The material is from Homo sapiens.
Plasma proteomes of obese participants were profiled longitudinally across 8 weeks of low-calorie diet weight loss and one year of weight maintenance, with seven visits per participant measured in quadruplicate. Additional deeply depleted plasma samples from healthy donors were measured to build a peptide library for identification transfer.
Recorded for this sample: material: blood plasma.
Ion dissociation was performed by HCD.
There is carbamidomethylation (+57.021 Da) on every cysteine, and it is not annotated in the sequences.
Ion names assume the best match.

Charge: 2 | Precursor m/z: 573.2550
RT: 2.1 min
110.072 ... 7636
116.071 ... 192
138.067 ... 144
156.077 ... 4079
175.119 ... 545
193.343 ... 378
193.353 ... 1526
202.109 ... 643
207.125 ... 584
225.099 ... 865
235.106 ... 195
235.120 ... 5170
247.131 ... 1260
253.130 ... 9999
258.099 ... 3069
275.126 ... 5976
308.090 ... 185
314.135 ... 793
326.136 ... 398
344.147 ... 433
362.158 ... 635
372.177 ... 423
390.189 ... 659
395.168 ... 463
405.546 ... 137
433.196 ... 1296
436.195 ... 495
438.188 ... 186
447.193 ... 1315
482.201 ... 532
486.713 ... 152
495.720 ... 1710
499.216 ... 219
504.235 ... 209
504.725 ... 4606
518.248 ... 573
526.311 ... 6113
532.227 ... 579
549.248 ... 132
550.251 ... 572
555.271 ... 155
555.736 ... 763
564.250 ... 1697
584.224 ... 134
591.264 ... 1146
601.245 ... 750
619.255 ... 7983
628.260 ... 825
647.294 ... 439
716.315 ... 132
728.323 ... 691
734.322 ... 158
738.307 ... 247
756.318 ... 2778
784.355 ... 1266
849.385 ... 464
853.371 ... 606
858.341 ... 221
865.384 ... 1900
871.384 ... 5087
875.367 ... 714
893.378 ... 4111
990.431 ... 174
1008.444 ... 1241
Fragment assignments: 156.077 [y1 +H], 253.130 [y2 +P], 390.189 [y3 +H], 518.248 [y4 +Q], 647.294 [y5 +E], 784.355 [y6 +H], 871.384 [y7 +S], 436.195 [y7++], 1008.444 [y8 +H], 504.725 [y8++], 275.126 [b2 +HH], 362.158 [b3 +S], 499.216 [b4 +H], 628.260 [b5 +E], 756.318 [b6 +Q], 893.378 [b7 +H], 447.193 [b7++], 990.431 [b8 +P], 495.720 [b8++], 138.067 [y1-H2O], 235.120 [y2-H2O], 372.177 [y3-H2O], 853.371 [y7-H2O], 344.147 [b3-H2O], 738.307 [b6-H2O], 875.367 [b7-H2O], 438.188 [b7-H2O++], 486.713 [b8-H2O++], 247.131 [a2], 728.323 [a6], 865.384 [a7], 564.250 [precursor-H2O++], 225.099 [internal HS], 395.168 [internal HEQ], 482.201 [internal SHEQ], 532.227 [internal HEQH], 110.072 [imm(H)]
Matches:
1) HHSHEQHPH (high)
Modifications: none; Molecular formula: C48H64N20O14; Calculated monoisotopic mass: 1144.4911 Da; Explained intensity: 71%; Cleavages seen: 8 of 8; From protein: Histidine-rich glycoprotein (HRG, P04196); Species: Homo sapiens; Neutral mass: 1144.495 Da; Stretches of unproven order: none